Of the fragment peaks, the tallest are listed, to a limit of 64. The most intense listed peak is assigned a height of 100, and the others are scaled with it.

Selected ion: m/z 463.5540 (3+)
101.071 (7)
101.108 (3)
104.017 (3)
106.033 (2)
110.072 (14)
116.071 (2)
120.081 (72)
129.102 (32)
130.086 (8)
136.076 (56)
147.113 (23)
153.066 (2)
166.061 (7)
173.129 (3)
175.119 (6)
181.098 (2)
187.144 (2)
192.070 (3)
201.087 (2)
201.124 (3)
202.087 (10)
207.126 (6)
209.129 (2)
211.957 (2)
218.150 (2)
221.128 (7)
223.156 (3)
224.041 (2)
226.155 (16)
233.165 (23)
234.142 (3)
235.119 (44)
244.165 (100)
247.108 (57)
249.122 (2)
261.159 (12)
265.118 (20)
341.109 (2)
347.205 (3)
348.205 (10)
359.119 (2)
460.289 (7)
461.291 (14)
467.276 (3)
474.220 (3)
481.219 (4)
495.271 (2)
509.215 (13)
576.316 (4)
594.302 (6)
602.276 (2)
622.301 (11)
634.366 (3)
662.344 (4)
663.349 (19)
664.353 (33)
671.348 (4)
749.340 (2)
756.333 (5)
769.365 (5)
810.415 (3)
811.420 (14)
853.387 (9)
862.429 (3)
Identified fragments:
147.113 → y1 +K
244.165 → y2 +P
474.220 → y4 +DD
602.276 → y5 +Q
749.340 → y6 +F
862.429 → y7 +L
129.102 → y1-H2O
130.086 → y1-NH3
226.155 → y2-H2O
509.215 → b4-H2O
622.301 → b5-H2O
769.365 → b6-H2O
265.118 → a2
207.126 → int. PH-CO
233.165 → int. LF-CO
235.119 → int. PH
261.159 → int. LF
348.205 → int. PHL
359.119 → int. QDD
495.271 → int. PHLF
101.071 → Imm-Q
101.108 → Imm-K
110.072 → Imm-H
120.081 → Imm-F
136.076 → Imm-Y
Plausible peptides:
  EYPHLFQDDPK (0.99)
PTMs: none | Formula: C64H89N15O20 | Calculated mass: 1387.6408 Da | Mass error: -0.5 ppm | Intensity explained: 65% | Bond coverage: 6 of 10 | Protein: Lactate utilization protein A (lutA, O07020) | Position in protein: 85-95 | Organism: Bacillus subtilis | Order not shown by the fragments: E1-H4

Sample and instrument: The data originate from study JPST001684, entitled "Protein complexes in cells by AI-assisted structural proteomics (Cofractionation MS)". Sample organism: Bacillus subtilis subsp. subtilis str. 168. The protease used was trypsin. Instrument of acquisition: Q Exactive.